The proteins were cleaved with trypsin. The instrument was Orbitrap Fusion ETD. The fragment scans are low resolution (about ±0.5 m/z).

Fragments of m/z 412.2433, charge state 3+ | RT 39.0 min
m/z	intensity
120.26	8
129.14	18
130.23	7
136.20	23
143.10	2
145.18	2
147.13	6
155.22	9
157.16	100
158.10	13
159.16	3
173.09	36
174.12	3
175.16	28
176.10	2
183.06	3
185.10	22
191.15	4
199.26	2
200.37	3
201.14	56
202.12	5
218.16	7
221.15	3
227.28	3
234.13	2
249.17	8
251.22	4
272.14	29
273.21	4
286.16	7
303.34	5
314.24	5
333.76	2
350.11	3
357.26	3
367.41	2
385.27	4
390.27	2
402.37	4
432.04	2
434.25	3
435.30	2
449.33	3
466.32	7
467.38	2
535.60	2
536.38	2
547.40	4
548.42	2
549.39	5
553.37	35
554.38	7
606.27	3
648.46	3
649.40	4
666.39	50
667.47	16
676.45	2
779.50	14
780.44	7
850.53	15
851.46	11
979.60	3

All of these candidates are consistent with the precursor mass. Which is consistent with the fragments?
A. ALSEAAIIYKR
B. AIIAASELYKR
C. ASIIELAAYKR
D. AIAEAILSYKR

AIAEAILSYKR, candidate D. Matches among the b and y ions: 6 for A, 5 for B, 8 for C and 13 for D.

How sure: 0.99
Peaks accounted for: 175.16 (y1), 303.34 (y2), 466.32 (y3), 553.37 (y4), 666.39 (y5), 333.76 (y5 2+), 779.50 (y6), 390.27 (y6 2+), 850.53 (y7), 979.60 (y8), 185.10 (b2), 385.27 (b4), 286.16 (y2-NH3), 649.40 (y5-NH3), 357.26 (a4), 157.16 (a2 or y1-H2O), 136.20 (Y immonium), 467.38 (y3 M+1), 554.38 (y4 M+1), 667.47 (y5 M+1), 780.44 (y6 M+1)